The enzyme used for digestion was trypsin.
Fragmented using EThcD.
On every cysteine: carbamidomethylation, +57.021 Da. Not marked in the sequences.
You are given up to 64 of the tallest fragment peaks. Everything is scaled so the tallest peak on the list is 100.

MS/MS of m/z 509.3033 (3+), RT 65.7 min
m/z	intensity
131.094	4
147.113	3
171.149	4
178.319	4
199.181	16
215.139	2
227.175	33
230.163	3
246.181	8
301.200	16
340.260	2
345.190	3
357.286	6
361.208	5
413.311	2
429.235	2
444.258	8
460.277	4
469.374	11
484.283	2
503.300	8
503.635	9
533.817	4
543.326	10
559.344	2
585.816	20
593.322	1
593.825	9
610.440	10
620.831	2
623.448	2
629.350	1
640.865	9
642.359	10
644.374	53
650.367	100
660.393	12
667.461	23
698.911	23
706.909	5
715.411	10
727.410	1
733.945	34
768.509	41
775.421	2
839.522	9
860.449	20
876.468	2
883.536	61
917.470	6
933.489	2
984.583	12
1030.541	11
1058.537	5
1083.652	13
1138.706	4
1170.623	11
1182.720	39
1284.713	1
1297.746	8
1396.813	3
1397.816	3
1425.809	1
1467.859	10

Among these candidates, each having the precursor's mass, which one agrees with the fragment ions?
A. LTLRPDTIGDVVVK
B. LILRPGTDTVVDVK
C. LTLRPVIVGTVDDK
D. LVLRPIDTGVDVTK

Option B.

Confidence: high
Assigned peaks: [(131.09, "z1"), (147.11, "y1"), (199.18, "a2"), (227.18, "b2"), (230.16, "z2"), (246.18, "y2"), (340.26, "b3"), (345.19, "z3"), (357.29, "c3"), (361.21, "y3"), (444.26, "z4"), (460.28, "y4"), (484.28, "b9++"), (503.30, "prec-H2O+++"), (503.64, "prec-H2O+++ 13C"), (533.82, "b10++"), (543.33, "z5"), (559.34, "y5"), (585.82, "z11++"), (593.83, "y11++"), (610.44, "c5"), (640.87, "b12++"), (642.36, "z12++"), (644.37, "z6"), (650.37, "y12++"), (660.39, "y6"), (667.46, "c6"), (698.91, "c13++"), (706.91, "y13++"), (768.51, "c7"), (775.42, "y7"), (860.45, "z8"), (876.47, "y8"), (883.54, "c8"), (917.47, "z9"), (933.49, "y9"), (984.58, "c9"), (1030.54, "y10"), (1083.65, "c10"), (1170.62, "z11"), (1182.72, "c11"), (1284.71, "z12+H"), (1297.75, "c12"), (1396.81, "c13"), (1397.82, "c13 13C")]